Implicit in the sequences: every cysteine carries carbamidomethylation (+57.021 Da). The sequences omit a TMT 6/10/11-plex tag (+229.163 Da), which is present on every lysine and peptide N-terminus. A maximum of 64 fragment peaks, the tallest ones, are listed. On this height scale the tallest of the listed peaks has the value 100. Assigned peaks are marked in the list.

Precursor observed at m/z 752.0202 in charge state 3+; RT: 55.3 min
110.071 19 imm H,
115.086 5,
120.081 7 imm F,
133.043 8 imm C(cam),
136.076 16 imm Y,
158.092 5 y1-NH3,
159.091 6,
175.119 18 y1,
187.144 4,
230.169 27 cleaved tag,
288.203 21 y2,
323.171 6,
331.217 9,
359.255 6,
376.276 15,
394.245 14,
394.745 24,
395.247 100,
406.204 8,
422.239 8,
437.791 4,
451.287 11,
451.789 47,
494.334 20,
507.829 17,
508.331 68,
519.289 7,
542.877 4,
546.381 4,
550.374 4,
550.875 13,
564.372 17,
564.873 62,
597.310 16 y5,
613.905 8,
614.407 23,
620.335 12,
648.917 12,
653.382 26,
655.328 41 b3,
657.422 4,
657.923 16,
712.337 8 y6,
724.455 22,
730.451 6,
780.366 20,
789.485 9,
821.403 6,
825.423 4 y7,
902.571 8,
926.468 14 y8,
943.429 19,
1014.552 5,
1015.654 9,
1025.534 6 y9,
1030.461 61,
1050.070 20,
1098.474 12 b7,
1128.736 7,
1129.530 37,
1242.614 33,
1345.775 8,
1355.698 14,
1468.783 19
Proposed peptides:
* FYDPCEGMVTLDGHDIR [99%]
PTMs: only the fixed ones
Chemical formula: C95[13C]4H149N24[15N]O31S2
Monoisotopic mass: 2253.0397 Da
Precursor mass error: -0.4 ppm
Bond coverage: 9 of 16
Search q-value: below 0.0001
Source protein: Bile salt export pump (Abcb11, Q9QY30)
Residues: 471-487
Species: Mus musculus
Observed mass: 2253.039 Da

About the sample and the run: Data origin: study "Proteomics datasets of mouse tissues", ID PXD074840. Sample: Mus musculus. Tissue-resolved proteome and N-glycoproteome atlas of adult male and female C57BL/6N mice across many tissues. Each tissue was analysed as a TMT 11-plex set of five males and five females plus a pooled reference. Conditions of this sample: strain: C57BL/6N; sex: male and female mixed in TMT set. Digestion of the proteins employed trypsin. Spectra from Orbitrap Exploris 240, fragmentation method HCD.